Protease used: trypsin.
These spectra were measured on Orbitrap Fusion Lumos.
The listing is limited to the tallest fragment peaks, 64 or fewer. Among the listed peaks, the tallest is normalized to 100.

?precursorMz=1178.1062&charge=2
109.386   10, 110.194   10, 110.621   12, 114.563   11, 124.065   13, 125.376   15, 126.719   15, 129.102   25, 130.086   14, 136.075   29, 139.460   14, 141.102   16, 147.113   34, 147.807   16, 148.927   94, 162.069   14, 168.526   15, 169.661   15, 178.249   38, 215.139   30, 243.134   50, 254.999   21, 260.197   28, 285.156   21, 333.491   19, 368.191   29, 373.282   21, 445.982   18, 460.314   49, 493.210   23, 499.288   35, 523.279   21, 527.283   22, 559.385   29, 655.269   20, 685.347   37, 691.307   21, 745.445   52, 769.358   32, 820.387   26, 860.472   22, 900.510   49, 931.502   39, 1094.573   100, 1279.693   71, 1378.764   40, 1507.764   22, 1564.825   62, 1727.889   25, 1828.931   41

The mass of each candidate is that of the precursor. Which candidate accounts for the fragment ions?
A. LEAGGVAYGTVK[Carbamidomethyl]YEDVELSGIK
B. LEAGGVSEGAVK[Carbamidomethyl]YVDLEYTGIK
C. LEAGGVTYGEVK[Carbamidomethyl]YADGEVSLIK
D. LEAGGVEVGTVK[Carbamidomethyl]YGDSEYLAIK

LEAGGVTYGEVK[Carbamidomethyl]YADGEVSLIK, labeled C.

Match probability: 90%
Assignments: y1 147.113 | y2 260.197 | y3 373.282 | y4 460.314 | y5 559.385 | y7 745.445 | y8 860.472 | y9 931.502 | y10 1094.573 | y11 1279.693 | y12 1378.764 | y14 1564.825 | y15 1727.889 | y16 1828.931 | b2 243.134 | b6 527.283 | y1-H2O 129.102 | y1-NH3 130.086 | a2 215.139 | a6 499.288 | int(AGGV) 285.156 | immonium Y 136.075